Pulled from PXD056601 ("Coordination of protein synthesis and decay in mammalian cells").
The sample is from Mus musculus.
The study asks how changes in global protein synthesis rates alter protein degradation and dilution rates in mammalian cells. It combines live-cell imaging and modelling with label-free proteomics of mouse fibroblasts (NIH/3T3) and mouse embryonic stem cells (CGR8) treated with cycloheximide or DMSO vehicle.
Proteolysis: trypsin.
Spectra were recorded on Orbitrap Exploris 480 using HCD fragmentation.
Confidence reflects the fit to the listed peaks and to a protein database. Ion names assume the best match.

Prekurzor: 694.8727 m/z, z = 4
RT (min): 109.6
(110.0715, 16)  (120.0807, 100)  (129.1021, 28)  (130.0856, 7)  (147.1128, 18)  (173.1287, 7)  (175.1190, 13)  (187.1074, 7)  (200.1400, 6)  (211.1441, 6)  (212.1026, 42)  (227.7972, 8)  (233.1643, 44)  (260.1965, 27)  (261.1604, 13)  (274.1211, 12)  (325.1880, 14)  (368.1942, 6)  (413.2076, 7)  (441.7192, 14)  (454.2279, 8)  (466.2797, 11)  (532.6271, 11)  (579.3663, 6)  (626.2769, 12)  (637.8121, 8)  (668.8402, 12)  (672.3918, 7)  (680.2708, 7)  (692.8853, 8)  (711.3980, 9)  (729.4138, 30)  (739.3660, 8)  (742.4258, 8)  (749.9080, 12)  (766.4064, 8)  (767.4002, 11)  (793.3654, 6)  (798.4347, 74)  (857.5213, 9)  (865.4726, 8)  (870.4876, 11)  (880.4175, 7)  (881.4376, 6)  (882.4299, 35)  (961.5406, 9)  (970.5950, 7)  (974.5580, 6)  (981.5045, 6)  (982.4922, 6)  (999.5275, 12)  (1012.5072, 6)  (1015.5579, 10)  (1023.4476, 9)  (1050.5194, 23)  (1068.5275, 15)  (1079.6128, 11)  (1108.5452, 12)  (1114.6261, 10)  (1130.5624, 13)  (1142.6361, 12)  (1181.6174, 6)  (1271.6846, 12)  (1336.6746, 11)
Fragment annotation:
y1 +K 147.1128
y2 +I 260.1965
y6 672.3918
y7 +G 729.4138
y9 +LK 970.5950
y11 +GD 1142.6361
y12 +E 1271.6846
y13++ +I 692.8853
y14++ +N 749.9080
y15++ +P 798.4347
y15+++ 532.6271
b4 368.1942
b8 767.4002
b9 +D 882.4299
b9++ 441.7192
b10 +V 981.5045
b11 +S 1068.5275
b12 +I 1181.6174
y1-H2O 129.1021
y1-NH3 130.0856
y7-H2O 711.3980
b11-H2O 1050.5194
int IPN 325.1880
int PNIE 454.2279
int PNIEGD 626.2769
Peptide matches:
1. GPNVKGDVDVSIPNIEGDLKGPSLDIK | 0.99
Modifications: none
Calculated monoisotopic mass: 2775.4654 Da
Precursor error: -1.3 ppm
Explained intensity: 45%
Cleavages seen: 15 of 26
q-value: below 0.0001
Source protein: AHNAK nucleoprotein (Ahnak, E9Q616)
Observed mass: 2775.462 Da